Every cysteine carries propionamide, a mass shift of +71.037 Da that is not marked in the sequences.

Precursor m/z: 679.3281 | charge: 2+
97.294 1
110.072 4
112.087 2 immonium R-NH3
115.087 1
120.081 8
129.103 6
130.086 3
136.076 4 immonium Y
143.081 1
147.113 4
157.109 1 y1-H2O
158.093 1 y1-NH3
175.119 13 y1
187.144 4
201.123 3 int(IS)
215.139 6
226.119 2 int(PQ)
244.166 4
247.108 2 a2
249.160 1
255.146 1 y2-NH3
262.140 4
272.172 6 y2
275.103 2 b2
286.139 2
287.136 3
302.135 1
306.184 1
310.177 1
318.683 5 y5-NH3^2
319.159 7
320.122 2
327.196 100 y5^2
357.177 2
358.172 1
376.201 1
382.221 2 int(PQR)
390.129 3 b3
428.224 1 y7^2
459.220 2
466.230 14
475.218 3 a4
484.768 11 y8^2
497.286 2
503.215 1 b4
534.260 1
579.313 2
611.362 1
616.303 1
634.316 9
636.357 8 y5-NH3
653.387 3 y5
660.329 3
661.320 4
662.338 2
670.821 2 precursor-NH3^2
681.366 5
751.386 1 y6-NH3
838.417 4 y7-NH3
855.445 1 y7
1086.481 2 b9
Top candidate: (pyro)-QYDISDPQRPR
Match probability: 99%
PTMs: cyclisation to pyroglutamate on the N-terminus
Theoretical neutral mass: 1356.6422 Da
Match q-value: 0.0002
Taxon: Homo sapiens
Precursor neutral mass: 1356.642 Da

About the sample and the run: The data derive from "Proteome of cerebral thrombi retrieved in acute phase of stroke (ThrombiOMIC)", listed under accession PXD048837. This sample is of Homo sapiens origin. Conditions of this sample: material: cerebral thrombus; clinical group: acute ischemic stroke with large vessel occlusion; treatment: mechanical thrombectomy; extract: gel portion 130-40 kDa, in-gel tryptic digest. Peptides were produced with trypsin as the protease. Spectra were acquired by HCD fragmentation; the instrument was Q Exactive.